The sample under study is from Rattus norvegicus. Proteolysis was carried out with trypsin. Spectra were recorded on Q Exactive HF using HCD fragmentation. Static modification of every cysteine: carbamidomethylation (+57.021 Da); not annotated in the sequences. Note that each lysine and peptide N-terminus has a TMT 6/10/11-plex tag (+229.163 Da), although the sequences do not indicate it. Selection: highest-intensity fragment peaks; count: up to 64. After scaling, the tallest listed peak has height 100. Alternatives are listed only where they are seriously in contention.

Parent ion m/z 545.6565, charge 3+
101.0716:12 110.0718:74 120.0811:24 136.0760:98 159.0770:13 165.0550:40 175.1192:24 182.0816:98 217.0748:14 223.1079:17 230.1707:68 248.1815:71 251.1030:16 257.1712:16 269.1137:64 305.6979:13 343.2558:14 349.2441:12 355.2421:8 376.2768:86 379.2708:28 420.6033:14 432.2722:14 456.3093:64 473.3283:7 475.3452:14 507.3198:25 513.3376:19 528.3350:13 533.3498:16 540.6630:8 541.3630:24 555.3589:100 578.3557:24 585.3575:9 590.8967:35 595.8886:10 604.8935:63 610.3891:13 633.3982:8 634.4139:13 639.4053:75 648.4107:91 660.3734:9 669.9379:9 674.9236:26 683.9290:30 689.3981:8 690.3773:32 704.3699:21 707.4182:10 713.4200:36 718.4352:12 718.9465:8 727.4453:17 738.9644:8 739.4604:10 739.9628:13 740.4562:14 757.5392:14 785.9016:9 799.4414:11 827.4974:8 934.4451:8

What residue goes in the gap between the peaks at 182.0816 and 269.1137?
Spacing 87.0321 -> serine (S), residue mass 87.0320.

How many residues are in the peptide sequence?
12 amino acid residues.

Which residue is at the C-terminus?
Tyrosine [Y].

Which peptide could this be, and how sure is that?
GKLPGPTVSASY - confident

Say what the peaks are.
182.0816 [y1+], 269.1137 [y2+], 757.5392 [b3+], 379.2708 [b3++], 456.3093 [b5++], 555.3589 [b7++], 604.8935 [b8++], 648.4107 [b9++], 683.9290 [b10++], 727.4453 [b11++], 251.1030 [y2-H2O+], 595.8886 [b8-H2O++], 639.4053 [b9-H2O++], 674.9236 [b10-H2O++], 718.4352 [b11-H2O++], 159.0770 [internal SA], 136.0760 [imm. Y], 230.1707 [tag ion]

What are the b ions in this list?
b3, b5, b7, b8, b9, b10 and b11.

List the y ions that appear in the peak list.
y1 and y2.

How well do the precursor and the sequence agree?
Error +1.9 ppm vs. calculated m/z 545.6554.